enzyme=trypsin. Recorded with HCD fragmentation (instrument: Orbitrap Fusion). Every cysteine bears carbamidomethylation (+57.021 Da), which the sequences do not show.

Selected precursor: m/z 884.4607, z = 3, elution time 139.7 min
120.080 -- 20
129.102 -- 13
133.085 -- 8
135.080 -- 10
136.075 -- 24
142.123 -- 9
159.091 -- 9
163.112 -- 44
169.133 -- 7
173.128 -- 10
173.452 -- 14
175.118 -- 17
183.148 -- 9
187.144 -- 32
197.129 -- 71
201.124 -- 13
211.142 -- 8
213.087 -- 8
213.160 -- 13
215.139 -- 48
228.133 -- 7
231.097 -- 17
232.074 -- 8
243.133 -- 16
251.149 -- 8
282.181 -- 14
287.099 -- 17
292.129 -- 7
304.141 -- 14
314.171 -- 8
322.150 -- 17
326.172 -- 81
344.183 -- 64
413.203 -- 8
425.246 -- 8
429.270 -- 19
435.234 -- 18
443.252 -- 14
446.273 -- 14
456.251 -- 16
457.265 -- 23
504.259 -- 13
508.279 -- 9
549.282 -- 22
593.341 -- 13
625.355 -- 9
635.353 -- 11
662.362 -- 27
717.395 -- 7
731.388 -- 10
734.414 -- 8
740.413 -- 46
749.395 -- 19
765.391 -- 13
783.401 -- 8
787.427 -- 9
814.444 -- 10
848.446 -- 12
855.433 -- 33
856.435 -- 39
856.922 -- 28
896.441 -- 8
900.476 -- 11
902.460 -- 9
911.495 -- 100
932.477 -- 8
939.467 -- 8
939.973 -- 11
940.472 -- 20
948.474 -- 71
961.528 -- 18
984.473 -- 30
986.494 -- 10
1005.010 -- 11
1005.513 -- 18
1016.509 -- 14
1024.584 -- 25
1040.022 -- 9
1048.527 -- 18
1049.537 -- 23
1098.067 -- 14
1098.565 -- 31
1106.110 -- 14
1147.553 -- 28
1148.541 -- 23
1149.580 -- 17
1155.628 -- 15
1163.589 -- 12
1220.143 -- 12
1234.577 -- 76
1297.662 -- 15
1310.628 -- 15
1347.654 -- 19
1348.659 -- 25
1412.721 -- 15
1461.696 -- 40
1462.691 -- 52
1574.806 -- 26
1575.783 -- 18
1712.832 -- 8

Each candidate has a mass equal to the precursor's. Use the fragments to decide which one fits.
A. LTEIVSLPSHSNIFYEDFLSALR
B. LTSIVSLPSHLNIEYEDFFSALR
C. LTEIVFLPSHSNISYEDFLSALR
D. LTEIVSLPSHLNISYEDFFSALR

D
b and y ion matches: 11 for A, 8 for B, 7 for C and 19 for D.

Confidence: confident
Assigned peaks: 120.080: Imm-F; 136.075: Imm-Y; 173.128: internal SL-28; 175.118: y1; 183.148: internal LP-28; 187.144: a2; 197.129: b2-18; 201.124: internal SL; 211.142: internal LP; 213.087: internal TE-18; 213.160: internal IV; 215.139: b2; 228.133: internal LN; 231.097: internal TE; 243.133: internal EI; 251.149: internal HL; 304.141: internal PSH-18; 322.150: internal PSH; 326.172: b3-18; 344.183: b3; 429.270: a4; 435.234: internal LPSH; 443.252: internal TEIV; 446.273: y4; 457.265: b4; 549.282: internal PSHLN; 593.341: y5; 625.355: b6-18; 662.362: internal PSHLNI; 740.413: y6; 855.433: y7; 856.435: y14(2+); 939.467: y16-18(2+); 939.973: y16-17(2+); 940.472: y16-17(2+) M+1; 948.474: y16(2+); 984.473: y8; 1005.010: y17(2+); 1005.513: y17(2+) M+1; 1040.022: y18-17(2+); 1048.527: y18(2+); 1098.067: y19(2+); 1098.565: y19(2+) M+1; 1147.553: y9; 1234.577: y10; 1347.654: y11; 1348.659: y11 M+1; 1461.696: y12; 1462.691: y12 M+1; 1574.806: y13